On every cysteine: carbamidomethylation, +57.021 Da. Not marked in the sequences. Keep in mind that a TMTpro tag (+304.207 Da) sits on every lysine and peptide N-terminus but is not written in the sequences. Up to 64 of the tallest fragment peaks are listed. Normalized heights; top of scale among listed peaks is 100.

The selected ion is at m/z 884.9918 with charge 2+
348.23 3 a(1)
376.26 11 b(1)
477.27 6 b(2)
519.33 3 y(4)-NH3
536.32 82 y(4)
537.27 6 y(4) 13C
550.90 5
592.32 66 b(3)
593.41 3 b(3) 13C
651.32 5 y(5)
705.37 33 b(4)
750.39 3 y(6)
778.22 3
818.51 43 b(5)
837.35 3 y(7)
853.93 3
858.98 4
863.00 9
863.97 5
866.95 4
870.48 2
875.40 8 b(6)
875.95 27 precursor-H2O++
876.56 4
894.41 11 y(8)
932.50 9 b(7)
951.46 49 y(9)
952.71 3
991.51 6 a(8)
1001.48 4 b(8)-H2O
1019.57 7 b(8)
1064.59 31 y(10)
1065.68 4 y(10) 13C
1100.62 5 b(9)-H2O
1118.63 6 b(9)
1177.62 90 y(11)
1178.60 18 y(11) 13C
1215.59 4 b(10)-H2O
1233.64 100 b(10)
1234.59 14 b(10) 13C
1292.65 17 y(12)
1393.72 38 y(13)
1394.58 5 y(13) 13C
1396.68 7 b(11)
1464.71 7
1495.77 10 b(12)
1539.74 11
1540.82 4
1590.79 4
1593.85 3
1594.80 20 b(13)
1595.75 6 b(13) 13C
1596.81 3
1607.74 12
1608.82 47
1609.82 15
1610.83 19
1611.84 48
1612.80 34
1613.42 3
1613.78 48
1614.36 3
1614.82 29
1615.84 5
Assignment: ATDLLGGSVDYVVR (confident, 99%)
Formula: C72[13C]7H130N18[15N]2O25
Precursor mass error: -0.1 ppm
Intensity explained: 69%
Cleavages seen: 13 of 13
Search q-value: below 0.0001
Source protein: Adenylosuccinate synthetase (purA, A0A291QCP7)
Location: 19-32
Observed mass: 1767.969 Da
Residues the ladder does not order: none

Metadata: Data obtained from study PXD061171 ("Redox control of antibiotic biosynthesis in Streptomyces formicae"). Taxonomy: Streptomyces formicae. Sample details: material: whole-cell biomass; medium: SFM agar; time: 5 days growth. Proteolytic enzyme: trypsin. Acquisition: CID on Orbitrap Eclipse. Fragment m/z values are accurate only to about 0.5.